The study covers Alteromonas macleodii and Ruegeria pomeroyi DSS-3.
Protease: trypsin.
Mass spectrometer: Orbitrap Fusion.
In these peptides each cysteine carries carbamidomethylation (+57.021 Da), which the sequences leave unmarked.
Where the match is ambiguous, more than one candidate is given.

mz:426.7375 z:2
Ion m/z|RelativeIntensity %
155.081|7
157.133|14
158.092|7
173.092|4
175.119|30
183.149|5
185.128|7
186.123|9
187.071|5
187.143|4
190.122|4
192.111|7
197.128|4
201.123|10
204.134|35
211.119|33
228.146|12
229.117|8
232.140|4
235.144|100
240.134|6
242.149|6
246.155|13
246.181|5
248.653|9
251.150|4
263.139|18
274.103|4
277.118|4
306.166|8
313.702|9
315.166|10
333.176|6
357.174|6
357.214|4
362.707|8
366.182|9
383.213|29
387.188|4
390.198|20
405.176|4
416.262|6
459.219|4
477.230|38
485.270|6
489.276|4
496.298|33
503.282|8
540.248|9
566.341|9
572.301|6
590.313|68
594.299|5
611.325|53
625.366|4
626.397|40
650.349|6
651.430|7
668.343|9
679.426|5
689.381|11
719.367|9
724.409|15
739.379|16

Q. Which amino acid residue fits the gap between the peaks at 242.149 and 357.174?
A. The difference is 115.025, which corresponds to aspartate (D), residue mass 115.027.

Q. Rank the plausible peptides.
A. GALDIHAR
Posterior probability: 0.99
Could also be: none

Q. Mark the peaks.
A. 175.119 is y1, 246.155 is y2, 383.213 is y3, 496.298 is y4, 248.653 is y4++, 611.325 is y5, 306.166 is y5++, 724.409 is y6, 362.707 is y6++, 242.149 is b3, 357.174 is b4, 158.092 is y1-NH3, 228.146 is y2-H2O, 594.299 is y5-NH3
Another precursor seems to contribute: YVLSGEGK, 2+, precursor 426.73. Ions: 204.134 is y2, 263.139 is b2, 333.176 is y3, 390.198 is y4, 477.230 is y5, 590.313 is y6, 689.381 is y7